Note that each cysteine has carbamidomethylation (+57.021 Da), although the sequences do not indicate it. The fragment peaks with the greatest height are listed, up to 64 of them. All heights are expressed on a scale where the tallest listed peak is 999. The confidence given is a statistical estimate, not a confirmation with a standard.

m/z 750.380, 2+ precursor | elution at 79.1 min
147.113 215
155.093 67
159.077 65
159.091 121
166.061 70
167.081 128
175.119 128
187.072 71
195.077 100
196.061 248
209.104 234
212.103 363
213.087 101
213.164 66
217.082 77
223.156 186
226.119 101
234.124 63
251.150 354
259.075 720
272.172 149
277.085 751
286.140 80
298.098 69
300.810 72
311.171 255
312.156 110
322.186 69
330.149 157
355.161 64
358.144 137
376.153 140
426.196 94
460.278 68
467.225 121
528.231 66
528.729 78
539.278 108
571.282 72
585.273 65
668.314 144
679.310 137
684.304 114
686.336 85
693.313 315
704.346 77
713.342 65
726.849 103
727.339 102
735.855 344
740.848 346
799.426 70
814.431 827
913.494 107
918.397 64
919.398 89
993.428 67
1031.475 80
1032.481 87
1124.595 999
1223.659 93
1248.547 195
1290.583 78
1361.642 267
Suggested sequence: EM[+15.9949]VPNVPQEALEK
Certainty: probable
Runners-up: n/a
PTMs: oxidation on M2; Formula: C64H106N16O23S; Calculated monoisotopic mass: 1498.7337 Da; Explained intensity: 45%; Cleavages seen: 6 of 12; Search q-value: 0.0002; Residues the ladder does not order: E1-M2, P4-N5, P7-E9, A10-E12
Marked peaks:
147.113	y1+
213.087	b2-CH4SO+
259.075	b2-H2O+
277.085	b2+
311.171	internal VPN
312.156	b3-CH4SO+
355.161	internal PQE
358.144	b3-H2O+
376.153	b3+
426.196	internal PQEA
460.278	y4+
539.278	internal PQEAL
668.314	b6-H2O+
814.431	y7+
913.494	y8+
1124.595	y10+
1223.659	y11+

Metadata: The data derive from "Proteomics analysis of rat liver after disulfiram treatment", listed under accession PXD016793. Sample species: Rattus norvegicus. Sample conditions: strain: Sprague-Dawley; material: liver; treatment: disulfiram; dose: 100 mg/kg body weight; medium: standard diet; time: 12 weeks. Enzyme: trypsin. Setup: Q Exactive, HCD.